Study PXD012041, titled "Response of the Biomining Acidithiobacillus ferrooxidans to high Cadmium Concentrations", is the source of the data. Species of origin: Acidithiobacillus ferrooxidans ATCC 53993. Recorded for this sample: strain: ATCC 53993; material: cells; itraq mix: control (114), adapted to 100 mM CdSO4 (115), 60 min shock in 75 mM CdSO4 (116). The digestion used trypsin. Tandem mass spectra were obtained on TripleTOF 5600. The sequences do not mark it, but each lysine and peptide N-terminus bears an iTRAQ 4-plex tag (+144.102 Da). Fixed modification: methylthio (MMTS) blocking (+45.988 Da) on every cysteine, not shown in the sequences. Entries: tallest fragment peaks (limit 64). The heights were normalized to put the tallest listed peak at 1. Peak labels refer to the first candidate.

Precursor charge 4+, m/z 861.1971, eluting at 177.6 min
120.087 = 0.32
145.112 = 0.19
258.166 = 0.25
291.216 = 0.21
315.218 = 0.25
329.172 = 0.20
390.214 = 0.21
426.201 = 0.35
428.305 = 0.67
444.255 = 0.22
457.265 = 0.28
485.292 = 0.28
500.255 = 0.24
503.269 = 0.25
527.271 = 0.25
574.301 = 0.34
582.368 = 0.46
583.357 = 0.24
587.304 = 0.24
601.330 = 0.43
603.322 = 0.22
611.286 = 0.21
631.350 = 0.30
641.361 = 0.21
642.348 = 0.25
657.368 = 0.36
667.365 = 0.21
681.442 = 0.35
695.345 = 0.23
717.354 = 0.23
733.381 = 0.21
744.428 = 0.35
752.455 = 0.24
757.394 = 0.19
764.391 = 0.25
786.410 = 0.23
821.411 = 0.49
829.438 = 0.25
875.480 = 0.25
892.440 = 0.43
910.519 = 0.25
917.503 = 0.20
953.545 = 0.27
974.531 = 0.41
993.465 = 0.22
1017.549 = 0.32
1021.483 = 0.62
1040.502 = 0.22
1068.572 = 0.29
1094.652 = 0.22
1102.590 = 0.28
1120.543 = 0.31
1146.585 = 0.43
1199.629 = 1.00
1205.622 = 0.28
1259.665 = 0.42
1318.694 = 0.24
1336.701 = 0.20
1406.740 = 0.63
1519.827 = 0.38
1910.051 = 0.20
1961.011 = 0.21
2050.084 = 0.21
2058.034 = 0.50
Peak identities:
917.503: y9
974.531: y10
1102.590: y11
1199.629: y12
1336.701: y13
601.330: b4
764.391: b5
821.411: b6
892.440: b7
1021.483: b8
1120.543: b9
1318.694: y13-H2O
717.354: y14-H2O^2
Candidates, best first:
- ILDDYGAEVILNAGTGIMDHPQGPASGVLAFR - 90%
Modified residues: only the fixed ones; Molecular formula: C150[13C]3H241N40[15N]O47S; Calculated monoisotopic mass: 3440.7520 Da; Precursor error: +2.1 ppm; Protein's organism: Acidithiobacillus ferrooxidans; Residues the ladder does not order: I1-D4, I10-D19, P24-R32